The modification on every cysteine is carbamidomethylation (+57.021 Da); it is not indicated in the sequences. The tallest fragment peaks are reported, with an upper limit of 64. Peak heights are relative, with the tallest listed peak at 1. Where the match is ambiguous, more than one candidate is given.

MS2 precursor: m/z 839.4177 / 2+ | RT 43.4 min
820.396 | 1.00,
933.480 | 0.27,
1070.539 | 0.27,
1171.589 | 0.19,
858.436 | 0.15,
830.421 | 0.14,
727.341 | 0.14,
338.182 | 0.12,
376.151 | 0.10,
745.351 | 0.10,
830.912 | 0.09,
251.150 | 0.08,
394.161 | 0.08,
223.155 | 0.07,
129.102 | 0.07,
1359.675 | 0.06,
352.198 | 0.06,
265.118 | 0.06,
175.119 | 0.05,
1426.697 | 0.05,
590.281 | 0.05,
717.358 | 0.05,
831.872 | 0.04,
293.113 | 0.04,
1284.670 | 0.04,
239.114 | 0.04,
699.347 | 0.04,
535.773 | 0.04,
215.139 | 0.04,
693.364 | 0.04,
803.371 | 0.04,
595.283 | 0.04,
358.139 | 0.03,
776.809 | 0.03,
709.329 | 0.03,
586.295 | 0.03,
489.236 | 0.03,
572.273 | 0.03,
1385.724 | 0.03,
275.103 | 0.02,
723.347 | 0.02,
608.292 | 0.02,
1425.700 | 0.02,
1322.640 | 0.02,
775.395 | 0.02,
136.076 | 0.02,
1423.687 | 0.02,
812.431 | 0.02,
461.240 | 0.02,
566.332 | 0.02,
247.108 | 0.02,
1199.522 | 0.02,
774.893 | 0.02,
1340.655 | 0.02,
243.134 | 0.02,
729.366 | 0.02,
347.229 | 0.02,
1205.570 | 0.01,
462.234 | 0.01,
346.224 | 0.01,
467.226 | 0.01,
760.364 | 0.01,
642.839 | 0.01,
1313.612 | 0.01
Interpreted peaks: y7 at 820.396, y8 at 933.480, y9 at 1070.539, y10 at 1171.589, b7 at 858.436, b6-H2O at 727.341, y2 at 338.182, b3-H2O at 376.151, b6 at 745.351, int HL at 251.150, b3 at 394.161, int HL-CO at 223.155, int LTH at 352.198, a2 at 265.118, y1 at 175.119, b5-H2O at 590.281, a6 at 717.358, b2 at 293.113, y11 at 1284.670, int TH at 239.114, y9²⁺ at 535.773, int TL at 215.139, y12²⁺ at 693.364, y7-NH3 at 803.371, y5 at 595.283, y10²⁺ at 586.295, b4-H2O at 489.236, y12 at 1385.724, b2-H2O at 275.103, y6 at 723.347, b5 at 608.292, b12-H2O at 1322.640, y13²⁺ iso1 at 775.395, imm(Y) at 136.076, y13²⁺ at 774.893, b12 at 1340.655, y3 at 467.226, y11²⁺ at 642.839
Putative peptide: EYTLTHLPQGAEYR [very strong]
Theoretical neutral mass: 1676.8158 Da | Precursor error: +3.0 ppm | Share of listed intensity explained: 80% | Bond coverage: 12 of 13 | Protein match: Titin (Ttn, A2ASS6) | Protein positions: 31880-31893 | Protein's organism: Mus musculus | Order taken from the database: G10-A11

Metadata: organism=Mus musculus. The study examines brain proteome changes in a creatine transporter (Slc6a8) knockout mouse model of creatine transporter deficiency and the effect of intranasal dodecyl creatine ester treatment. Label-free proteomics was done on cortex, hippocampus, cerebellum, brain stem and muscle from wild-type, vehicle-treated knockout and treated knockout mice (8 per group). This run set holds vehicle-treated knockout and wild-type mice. The protein sample was treated with trypsin for digestion. Instrument = Q Exactive HF; fragmentation = HCD.